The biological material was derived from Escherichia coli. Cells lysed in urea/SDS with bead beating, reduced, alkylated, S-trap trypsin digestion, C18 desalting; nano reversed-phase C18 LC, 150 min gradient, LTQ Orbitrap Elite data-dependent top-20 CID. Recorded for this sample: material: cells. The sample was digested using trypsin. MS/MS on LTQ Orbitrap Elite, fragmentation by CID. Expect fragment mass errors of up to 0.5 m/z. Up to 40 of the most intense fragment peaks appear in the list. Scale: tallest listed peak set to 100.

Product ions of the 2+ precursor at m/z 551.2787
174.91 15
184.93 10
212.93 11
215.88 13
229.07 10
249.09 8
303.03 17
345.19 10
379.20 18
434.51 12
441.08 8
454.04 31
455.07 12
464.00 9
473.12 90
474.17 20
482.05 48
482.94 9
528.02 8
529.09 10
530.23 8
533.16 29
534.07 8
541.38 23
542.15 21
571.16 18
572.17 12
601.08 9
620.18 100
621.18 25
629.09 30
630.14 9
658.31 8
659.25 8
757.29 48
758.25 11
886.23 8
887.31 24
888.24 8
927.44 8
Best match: SGAEHFGLQR
Reliability: 99%
Mods: none; Molecular formula: C47H72N16O15; Calculated mass: 1100.5363 Da; Precursor mass error: +5.9 ppm; Share of listed intensity explained: 64%; From protein: tRNA pseudouridine synthase C (truC, Q8X6T6); Protein's organism: Escherichia coli; Neutral mass: 1100.543 Da
Explained peaks:
ion	m/z
y1	174.91
y2	303.03
y4	473.12
y5	620.18
y6	757.29
y6^2	379.20
y7	886.23
b3	215.88
b5	482.05
b6	629.09
b5-H2O	464.00
a5	454.04
y4 M+1	474.17
b5 M+1	482.94
y5 M+1	621.18
b6 M+1	630.14
y6 M+1	758.25